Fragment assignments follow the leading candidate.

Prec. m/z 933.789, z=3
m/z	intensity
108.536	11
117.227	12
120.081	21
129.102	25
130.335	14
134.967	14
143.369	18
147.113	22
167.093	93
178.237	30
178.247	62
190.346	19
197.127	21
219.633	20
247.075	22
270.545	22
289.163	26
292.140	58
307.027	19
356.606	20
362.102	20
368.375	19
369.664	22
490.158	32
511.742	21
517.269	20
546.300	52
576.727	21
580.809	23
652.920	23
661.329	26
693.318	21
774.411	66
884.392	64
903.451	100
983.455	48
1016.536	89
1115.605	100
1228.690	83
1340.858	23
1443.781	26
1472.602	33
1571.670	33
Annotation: 289.163 y2 +NR; 546.300 y4 +KE; 661.329 y5 +D; 774.411 y6 +I; 903.451 y7 +E; 1016.536 y8 +L; 1115.605 y9 +V; 1228.690 y10 +I; 292.140 b2 +H(+57.02)P; 884.392 b7; 983.455 b8 +V; 1472.602 b13; 1571.670 b14 +V; 369.664 b6-H2O(2+); 511.742 b9-H2O(2+); 167.093 a1; 247.075 int(DM); 362.102 int(DMD); 120.081 F immonium
What it could be:
* H(+57.02)PSEFTQVGADMDVIVLEIDKENR, probability 0.75
* other, probability 0.25

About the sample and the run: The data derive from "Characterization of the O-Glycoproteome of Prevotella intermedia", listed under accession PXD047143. The sample was taken from Prevotella intermedia ATCC 25611 = DSM 20706. Sample conditions: strain: ATCC 25611. Enzymatic digestion was performed using trypsin. MS2 spectra: HCD, acquired on Orbitrap Fusion Lumos.